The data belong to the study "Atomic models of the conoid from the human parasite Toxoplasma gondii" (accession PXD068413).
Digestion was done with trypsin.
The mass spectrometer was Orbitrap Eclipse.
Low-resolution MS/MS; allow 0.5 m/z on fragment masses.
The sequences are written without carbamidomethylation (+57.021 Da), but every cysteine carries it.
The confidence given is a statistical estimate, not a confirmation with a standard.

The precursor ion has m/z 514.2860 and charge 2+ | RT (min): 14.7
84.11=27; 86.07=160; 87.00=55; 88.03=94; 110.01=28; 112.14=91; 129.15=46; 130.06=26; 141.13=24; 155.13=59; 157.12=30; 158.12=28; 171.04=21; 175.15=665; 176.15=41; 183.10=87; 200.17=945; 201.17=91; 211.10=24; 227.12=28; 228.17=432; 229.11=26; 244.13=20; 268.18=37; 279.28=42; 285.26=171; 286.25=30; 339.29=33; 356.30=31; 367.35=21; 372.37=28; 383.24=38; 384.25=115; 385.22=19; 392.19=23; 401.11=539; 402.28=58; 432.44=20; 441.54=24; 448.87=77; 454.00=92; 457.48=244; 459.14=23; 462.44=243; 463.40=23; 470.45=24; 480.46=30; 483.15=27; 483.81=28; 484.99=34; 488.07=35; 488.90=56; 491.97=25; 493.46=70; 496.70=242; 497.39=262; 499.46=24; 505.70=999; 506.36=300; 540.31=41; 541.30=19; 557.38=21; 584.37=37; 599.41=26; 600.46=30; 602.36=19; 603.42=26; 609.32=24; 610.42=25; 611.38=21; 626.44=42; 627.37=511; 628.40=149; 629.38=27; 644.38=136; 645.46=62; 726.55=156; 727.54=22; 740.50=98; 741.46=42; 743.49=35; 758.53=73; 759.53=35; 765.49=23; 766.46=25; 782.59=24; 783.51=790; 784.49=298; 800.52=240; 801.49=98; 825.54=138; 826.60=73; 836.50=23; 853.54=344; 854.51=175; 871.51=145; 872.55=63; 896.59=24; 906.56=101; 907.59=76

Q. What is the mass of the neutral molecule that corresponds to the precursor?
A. The value is 1026.557 Da, the product of (m/z − 1.00728) and 2.

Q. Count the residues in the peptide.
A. Residues: 9.

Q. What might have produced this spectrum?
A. NLGVSRPER
Estimated confidence: very high, 99%

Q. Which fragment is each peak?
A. 505.70 precursor-H2O^2+ | 200.17 a2 | 175.15 y1 | 401.11 y3 | 627.37 b6 | 228.17 b2 | 853.54 b8 | 457.48 y8^2+ | 800.52 y7 | 854.51 b8 13C | 285.26 b3 | 86.07 Imm-L/I | 628.40 b6 13C | 644.38 y5 | 384.25 b4 | 801.49 y7 13C | 645.46 y5 13C | 402.28 y3 13C | 626.44 y5-H2O | 540.31 y4-NH3 | 383.24 y3-H2O | 268.18 b3-NH3 | 743.49 y6 | 356.30 a4 | 157.12 y1-H2O | 599.41 a6 | 610.42 b6-NH3 | 211.10 b2-NH3 | 609.32 b6-H2O | 836.50 b8-NH3 | 557.38 y4 | 385.22 b4 13C | 541.30 y4-NH3 13C

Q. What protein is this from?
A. Rhoptry metalloprotease toxolysin TLN1 (TLN1, S8G9G0), residues 423 to 431.

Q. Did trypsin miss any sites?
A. No missed sites.

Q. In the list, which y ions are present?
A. y1, y3, y4, y5, y6, y7 and y8.

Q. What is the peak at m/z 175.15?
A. The peak at m/z 175.15 is y1: the last residue (R), charge 1+.